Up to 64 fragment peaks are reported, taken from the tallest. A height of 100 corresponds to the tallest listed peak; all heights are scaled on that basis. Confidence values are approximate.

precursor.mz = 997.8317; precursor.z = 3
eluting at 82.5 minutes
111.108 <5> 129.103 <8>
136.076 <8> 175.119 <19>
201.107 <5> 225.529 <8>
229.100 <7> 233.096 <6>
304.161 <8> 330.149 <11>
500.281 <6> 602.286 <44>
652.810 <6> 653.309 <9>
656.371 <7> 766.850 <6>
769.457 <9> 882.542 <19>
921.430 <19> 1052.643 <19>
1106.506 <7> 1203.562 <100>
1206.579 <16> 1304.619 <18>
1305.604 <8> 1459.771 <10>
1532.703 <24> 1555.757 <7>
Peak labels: 1203.562 (y10), 602.286 (y10^2+), 1532.703 (y13), 882.542 (b8), 1052.643 (b10), 921.430 (y7), 175.119 (y1), 1304.619 (y11), 330.149 (PMT internal), 1459.771 (b13), 769.457 (b7), 136.076 (Imm-Y), 304.161 (y2), 229.100 (PM internal), 656.371 (b6), 1106.506 (y9), 766.850 (y13^2+), 233.096 (MT internal), 652.810 (y11^2+), 201.107 (PM-28 internal)
Rank 1: KTNQALIIGIYDEPMTPGQC[Carbamidomethyl]NMIVER
Confidence in the match: probable, 90%
Modifications: carbamidomethylation on C20 | Chemical formula: C128H211N35O41S3 | Precursor mass error: +2.3 ppm | Bond coverage: 11 of 25 | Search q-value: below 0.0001 | Neutral mass: 2990.473 Da

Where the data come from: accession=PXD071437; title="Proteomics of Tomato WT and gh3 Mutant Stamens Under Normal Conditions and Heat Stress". The analysed material came from Solanum lycopersicum. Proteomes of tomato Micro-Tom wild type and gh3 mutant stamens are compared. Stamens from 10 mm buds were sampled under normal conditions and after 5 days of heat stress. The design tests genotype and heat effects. Sample details: strain: Micro-Tom; material: stamens from 10 mm floral buds. Peptides were generated by digestion with trypsin. Measured on Q Exactive.